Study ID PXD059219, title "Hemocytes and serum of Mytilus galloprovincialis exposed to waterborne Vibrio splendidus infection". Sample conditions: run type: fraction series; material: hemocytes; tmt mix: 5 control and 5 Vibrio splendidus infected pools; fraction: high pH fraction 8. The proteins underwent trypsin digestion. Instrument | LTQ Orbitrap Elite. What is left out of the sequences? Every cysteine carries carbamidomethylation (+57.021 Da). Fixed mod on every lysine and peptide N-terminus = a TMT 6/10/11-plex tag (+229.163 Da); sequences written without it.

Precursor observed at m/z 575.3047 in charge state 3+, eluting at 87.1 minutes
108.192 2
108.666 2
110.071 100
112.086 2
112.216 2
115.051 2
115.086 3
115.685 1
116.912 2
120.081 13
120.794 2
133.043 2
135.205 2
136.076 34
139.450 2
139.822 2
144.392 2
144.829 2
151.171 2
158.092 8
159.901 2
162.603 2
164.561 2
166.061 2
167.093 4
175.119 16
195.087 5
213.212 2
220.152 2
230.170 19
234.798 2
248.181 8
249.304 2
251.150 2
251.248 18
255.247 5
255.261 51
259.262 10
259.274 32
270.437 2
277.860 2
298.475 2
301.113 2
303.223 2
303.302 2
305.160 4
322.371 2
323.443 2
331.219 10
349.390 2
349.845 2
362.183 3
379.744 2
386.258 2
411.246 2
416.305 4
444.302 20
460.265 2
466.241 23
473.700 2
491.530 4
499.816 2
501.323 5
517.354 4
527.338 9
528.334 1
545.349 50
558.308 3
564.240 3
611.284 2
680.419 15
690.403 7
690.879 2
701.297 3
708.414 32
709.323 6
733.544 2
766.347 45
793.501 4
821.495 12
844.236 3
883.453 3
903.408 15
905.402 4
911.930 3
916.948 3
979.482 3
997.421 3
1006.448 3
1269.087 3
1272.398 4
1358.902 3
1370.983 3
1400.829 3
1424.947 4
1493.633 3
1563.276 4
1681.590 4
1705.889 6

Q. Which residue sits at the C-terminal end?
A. The residue is arginine (R).

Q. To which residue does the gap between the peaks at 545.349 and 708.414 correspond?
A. The gap is 163.065, which matches tyrosine (Y), residue mass 163.063.

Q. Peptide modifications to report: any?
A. None.

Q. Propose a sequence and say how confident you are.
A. TITYLHGGADSGFR (confident)

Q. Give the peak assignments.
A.
* 175.119 = y1
* 466.241 = y4
* 709.323 = y7
* 766.347 = y8
* 903.408 = y9
* 331.219 = b1
* 444.302 = b2
* 545.349 = b3
* 708.414 = b4
* 821.495 = b5
* 158.092 = y1-NH3
* 305.160 = y2-NH3
* 362.183 = y3-NH3
* 564.240 = y5-NH3
* 527.338 = b3-H2O
* 690.403 = b4-H2O
* 303.223 = a1
* 416.305 = a2
* 517.354 = a3
* 680.419 = a4
* 793.501 = a5
* 115.051 = internal-GG
* 167.093 = internal-HG-CO
* 195.087 = internal-HG
* 251.150 = internal-LH
* 301.113 = internal-GGAD
* 110.071 = Imm-H
* 112.086 = Imm-R-NH3
* 120.081 = Imm-F
* 136.076 = Imm-Y
* 230.170 = tag ion

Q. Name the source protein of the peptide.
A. Actin-modulator (MGAL_10B052904, A0A8B6HHG6), residues 143 to 156.

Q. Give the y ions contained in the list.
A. y1, y4, y7, y8 and y9.